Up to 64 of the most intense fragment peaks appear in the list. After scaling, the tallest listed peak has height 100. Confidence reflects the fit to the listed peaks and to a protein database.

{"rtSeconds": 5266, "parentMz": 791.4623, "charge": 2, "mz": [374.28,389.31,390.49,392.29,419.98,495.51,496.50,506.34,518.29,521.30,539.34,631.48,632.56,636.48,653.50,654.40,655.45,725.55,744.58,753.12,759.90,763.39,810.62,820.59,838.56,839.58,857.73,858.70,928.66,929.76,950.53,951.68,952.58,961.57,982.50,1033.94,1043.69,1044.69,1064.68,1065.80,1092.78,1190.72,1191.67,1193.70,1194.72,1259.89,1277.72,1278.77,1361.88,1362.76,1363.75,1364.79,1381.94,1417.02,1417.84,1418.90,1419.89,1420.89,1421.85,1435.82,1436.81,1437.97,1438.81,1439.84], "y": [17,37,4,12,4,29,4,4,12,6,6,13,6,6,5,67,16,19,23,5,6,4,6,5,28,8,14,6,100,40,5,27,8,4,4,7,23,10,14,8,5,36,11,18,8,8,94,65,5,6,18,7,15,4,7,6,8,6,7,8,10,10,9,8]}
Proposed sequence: [iTRAQ8plex]-SFDALLIELTR
Match confidence: very high, 99%
Chemical formula: C65[13C]7H120N17[15N]O21; Calculated mass: 1580.9081 Da; Precursor mass error: +1.3 ppm; Bonds covered: 8 of 10; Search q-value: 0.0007; From protein: Serine/threonine-protein kinase DCLK2 (Dclk2, Q5MPA9); Residues: 98-108; Precursor neutral mass: 1580.910 Da
Labelled peaks:
| m/z | ion |
|---|---|
| 389.31 | y(3) |
| 518.29 | y(4) |
| 631.48 | y(5) |
| 744.58 | y(6) |
| 857.73 | y(7) |
| 928.66 | y(8) |
| 1043.69 | y(9) |
| 1190.72 | y(10) |
| 392.29 | b(1) |
| 539.34 | b(2) |
| 654.40 | b(3) |
| 725.55 | b(4) |
| 838.56 | b(5) |
| 951.68 | b(6) |
| 1064.68 | b(7) |
| 1193.70 | b(8) |
| 521.30 | b(2)-H2O |
| 636.48 | b(3)-H2O |
| 820.59 | b(5)-H2O |
| 810.62 | a(5) |
| 390.49 | y(3) M+1 |
| 632.56 | y(5) M+1 |
| 655.45 | b(3) M+1 |
| 858.70 | y(7) M+1 |
| 929.76 | y(8) M+1 |
| 952.58 | b(6) M+1 |
| 1044.69 | y(9) M+1 |
| 1065.80 | b(7) M+1 |
| 1191.67 | y(10) M+1 |
| 1194.72 | b(8) M+1 |

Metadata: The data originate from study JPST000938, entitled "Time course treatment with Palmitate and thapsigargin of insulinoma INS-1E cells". This sample is of Rattus rattus origin. Sample conditions: material: INS-1E insulinoma cells; strain: INS-1E. The digesting enzyme was trypsin. How were the spectra acquired? On LTQ Orbitrap Velos, using CID. Fragment masses are of low resolution, good to about 0.5 m/z.